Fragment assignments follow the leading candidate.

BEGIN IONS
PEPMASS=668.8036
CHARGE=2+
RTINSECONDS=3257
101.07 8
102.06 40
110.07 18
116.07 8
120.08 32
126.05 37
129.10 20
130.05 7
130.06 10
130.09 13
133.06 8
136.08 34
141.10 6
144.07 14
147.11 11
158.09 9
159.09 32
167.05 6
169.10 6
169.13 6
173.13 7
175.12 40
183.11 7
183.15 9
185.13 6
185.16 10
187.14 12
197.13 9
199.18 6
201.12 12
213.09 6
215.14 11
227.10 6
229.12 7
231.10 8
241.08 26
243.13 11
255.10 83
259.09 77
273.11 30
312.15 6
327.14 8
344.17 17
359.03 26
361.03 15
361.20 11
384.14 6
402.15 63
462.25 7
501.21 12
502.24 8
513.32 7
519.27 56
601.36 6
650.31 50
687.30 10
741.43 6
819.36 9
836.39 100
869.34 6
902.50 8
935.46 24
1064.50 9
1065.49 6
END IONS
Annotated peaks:
175.12 → y1 +R
361.20 → y2 +W
462.25 → y3 +T
519.27 → y4 +G
650.31 → y5 +M
836.39 → y6 +W
935.46 → y7 +V
1064.50 → y8 +E
144.07 → b1 +(ac)-T
273.11 → b2 +E
402.15 → b3 +E
501.21 → b4 +V
687.30 → b5 +W
158.09 → y1-NH3
344.17 → y2-NH3
502.24 → y4-NH3
819.36 → y6-NH3
255.10 → b2-H2O
384.14 → b3-H2O
116.07 → a1
201.12 → internal-EV-CO
229.12 → internal-EV
231.10 → internal-EE-CO
241.08 → internal-EE-H2O
259.09 → internal-EE
102.06 → E immonium
159.09 → W immonium
Top candidate: (ac)-TEEVWMGTWR
ID confidence: secure
Runners-up: nothing close
Modified residues: acetylation on the N-terminus; Elemental formula: C60H85N15O18S; Monoisotopic mass: 1335.5918 Da; Precursor mass error: +0.7 ppm; Cleavages seen: 9 of 9; Organism: Homo sapiens

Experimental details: The sample material stems from Homo sapiens. Digestion enzyme: trypsin. Ion dissociation was performed by HCD.